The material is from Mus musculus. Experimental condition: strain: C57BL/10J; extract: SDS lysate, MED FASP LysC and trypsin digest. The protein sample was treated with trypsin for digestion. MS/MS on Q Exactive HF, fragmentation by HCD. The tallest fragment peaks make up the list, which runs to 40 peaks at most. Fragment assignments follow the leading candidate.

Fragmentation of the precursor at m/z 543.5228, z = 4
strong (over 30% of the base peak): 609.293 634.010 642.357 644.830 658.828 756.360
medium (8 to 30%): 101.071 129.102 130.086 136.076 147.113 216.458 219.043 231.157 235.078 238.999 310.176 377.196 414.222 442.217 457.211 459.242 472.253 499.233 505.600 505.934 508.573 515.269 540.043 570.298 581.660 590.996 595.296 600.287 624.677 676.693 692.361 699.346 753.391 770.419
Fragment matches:
- 147.11: y1+ +K
- 310.18: y2+ +Y
- 457.21: y3+ +M[Oxidation]
- 570.30: y4+ +L
- 756.36: y6+ +GE
- 609.29: b11++
- 658.83: b12++ +V
- 129.10: y1-H2O+
- 130.09: y1-NH3+
- 692.36: y6-CH4SO+
- 600.29: b11-H2O++
- 101.07: Imm-Q
- 136.08: Imm-Y
Rank 1: TRMQNQRGTGSVVGELM[Oxidation]YK
Estimated confidence: very likely
Mods: oxidation on M17
Elemental formula: C89H151N29O30S2
Precursor error: -0.1 ppm
Source protein: Electrogenic aspartate/glutamate antiporter SLC25A12, mitochondrial (Slc25a12, Q8BH59)
Organism: Mus musculus
Residues whose order the peaks leave open: T1-S11, G14-E15